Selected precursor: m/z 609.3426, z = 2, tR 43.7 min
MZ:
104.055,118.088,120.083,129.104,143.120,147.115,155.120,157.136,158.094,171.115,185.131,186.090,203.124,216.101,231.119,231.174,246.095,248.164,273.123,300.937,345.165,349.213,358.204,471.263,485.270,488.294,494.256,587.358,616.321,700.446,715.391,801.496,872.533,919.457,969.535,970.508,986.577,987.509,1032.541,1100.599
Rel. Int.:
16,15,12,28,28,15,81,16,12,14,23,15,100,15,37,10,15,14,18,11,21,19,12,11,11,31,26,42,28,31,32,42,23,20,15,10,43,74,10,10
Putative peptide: KVADAMVSQGIV - 99%
Molecular formula: C52H92N14O17S
Bond coverage: 4 of 11
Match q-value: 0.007
Protein: Glutamate dehydrogenase (gdhA, A0A1D2LUZ6)
Organism: Brochothrix thermosphacta
Fragment annotation:
104.055 → immonium M
118.088 → y1+
231.174 → y2+
273.123 → int SQG
358.204 → b7++
494.256 → b10++
616.321 → b6+
715.391 → b7+
987.509 → b10+
1100.599 → b11+
Likely interfering peptide: VMNATLVNNLK (2+), giving y1+ 147.115, b2+ 231.119, b3+ 345.165, y4+ 488.294, y5+ 587.358, y6+ 700.446, y7+ 801.496, y8+ 872.533, y9+ 986.577

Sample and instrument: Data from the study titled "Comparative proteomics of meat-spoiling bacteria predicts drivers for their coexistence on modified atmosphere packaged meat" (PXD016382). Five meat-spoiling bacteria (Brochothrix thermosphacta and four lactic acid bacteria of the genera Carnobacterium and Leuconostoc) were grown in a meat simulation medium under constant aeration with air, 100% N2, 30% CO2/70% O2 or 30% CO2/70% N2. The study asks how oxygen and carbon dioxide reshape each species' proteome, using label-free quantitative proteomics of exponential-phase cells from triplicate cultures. The sample: material: bacterial cells; medium: meat simulation medium; time: exponential growth phase. The digesting enzyme was trypsin. Fragment spectra were generated by HCD and measured on Q Exactive HF-X.